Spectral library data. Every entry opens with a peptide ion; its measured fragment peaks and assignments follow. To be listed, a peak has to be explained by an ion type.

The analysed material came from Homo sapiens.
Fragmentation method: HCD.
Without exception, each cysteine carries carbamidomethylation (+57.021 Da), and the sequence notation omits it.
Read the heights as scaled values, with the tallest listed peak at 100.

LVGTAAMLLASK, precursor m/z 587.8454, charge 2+
129.102 (6%) y1-H2O
147.113 (5%) y1
157.134 (25%) internal-LA-CO
159.076 (2%) internal-GT
185.129 (17%) internal-LA
185.165 (100%) a2
213.160 (32%) b2
234.144 (5%) y2
270.181 (5%) b3
287.174 (4%) y3-H2O
305.183 (11%) y3
353.217 (2%) b4-H2O
387.205 (4%) internal-AAML
418.265 (10%) y4
424.254 (2%) b5-H2O
429.253 (2%) internal-AMLL
472.764 (9%) y10-H2O++
522.299 (4%) y11-H2O++
531.350 (10%) y5
662.389 (8%) y6
733.429 (18%) y7
804.468 (17%) y8
905.514 (6%) y9
944.517 (12%) y10-H2O
962.535 (90%) y10
1061.607 (7%) y11
Certainty: near certain